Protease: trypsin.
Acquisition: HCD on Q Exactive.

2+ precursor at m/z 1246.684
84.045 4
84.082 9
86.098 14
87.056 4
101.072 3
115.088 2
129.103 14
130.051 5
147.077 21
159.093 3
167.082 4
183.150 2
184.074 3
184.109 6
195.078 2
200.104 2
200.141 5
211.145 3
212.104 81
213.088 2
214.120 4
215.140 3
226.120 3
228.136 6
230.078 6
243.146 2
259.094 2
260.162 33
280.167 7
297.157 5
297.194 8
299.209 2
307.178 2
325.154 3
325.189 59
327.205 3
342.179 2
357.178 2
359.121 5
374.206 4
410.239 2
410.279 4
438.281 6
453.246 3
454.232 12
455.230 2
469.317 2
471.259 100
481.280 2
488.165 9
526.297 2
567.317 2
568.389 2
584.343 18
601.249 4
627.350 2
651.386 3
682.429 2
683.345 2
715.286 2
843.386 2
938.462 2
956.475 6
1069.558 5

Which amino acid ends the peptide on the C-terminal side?
Glutamine, i.e. Q.

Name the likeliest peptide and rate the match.
NDEELNKLLGGVTIAQGGVLPNIQ (very high, 99%)

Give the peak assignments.
immonium E-H2O (84.045); immonium K-NH3 (84.082); immonium L/I (86.098); a1 (87.056); immonium Q (101.072); y1-NH3 (130.051); y1 (147.077); internal LP-CO (183.150); internal PN-CO (184.109); internal AQ (200.104); internal LN-CO (200.141); internal LP (211.145); internal PN (212.104); internal GGV (214.120); internal TI (215.140); internal LN (228.136); b2 (230.078); internal NK (243.146); internal EE (259.094); y2 (260.162); internal LPN (325.189); internal LGGV (327.205); internal QGGV (342.179); y3-NH3 (357.178); b3 (359.121); y3 (374.206); y4-H2O (453.246); y4-NH3 (454.232); internal LNKL (469.317); y4 (471.259); b4 (488.165); y5-NH3 (567.317); y5 (584.343); b5 (601.249); b6 (715.286); b7 (843.386); b8-H2O (938.462); b8 (956.475); b9 (1069.558)

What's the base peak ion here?
m/z: 471.259 | Ion: y4 | Description: the last 4 residues (PNIQ), charge 1+

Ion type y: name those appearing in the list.
y1, y2, y3, y4 and y5.

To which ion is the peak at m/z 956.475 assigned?
The peak at m/z 956.475 is the ion b8, which here means the first 8 residues (NDEELNKL), charge 1+.

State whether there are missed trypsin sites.
The count is 1, after K7.